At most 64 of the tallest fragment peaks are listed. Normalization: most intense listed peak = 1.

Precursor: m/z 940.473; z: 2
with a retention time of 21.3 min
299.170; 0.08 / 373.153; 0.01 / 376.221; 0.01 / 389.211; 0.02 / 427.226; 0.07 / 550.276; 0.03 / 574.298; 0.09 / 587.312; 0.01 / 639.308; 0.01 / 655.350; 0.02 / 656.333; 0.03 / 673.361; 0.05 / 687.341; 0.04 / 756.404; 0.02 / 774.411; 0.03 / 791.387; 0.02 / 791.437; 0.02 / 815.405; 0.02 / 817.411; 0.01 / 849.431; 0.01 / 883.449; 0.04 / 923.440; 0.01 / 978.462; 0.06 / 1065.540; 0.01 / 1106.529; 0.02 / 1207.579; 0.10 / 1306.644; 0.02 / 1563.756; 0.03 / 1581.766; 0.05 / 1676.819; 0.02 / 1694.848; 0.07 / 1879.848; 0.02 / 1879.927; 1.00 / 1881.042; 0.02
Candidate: (cam)-GAIQFVTQYQHSSTQK
Confidence in the match: 90%
Molecular formula: C82H126N24O27
Calculated mass: 1878.9224 Da
Bonds covered: 12 of 15
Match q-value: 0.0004
Protein match: Protein transport protein Sec23B (Sec23b, Q9D662)
Stretches of unproven order: T14-K16
Peak assignments: 299.170 -> b3, 376.221 -> y3, 427.226 -> b4, 550.276 -> y5, 574.298 -> b5, 655.350 -> b6-H2O, 656.333 -> b6-NH3, 673.361 -> b6, 687.341 -> y6, 756.404 -> b7-H2O, 774.411 -> b7, 791.387 -> y13²⁺, 815.405 -> y7, 883.449 -> y15²⁺, 978.462 -> y8, 1065.540 -> b9, 1106.529 -> y9, 1207.579 -> y10, 1306.644 -> y11, 1563.756 -> y13-H2O, 1581.766 -> y13, 1676.819 -> y14-H2O, 1694.848 -> y14, 1879.927 -> precursor

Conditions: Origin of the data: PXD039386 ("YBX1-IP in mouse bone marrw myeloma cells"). The sample was obtained from Mus musculus. enzyme=trypsin. Fragmentation: CID; instrument: Q Exactive HF.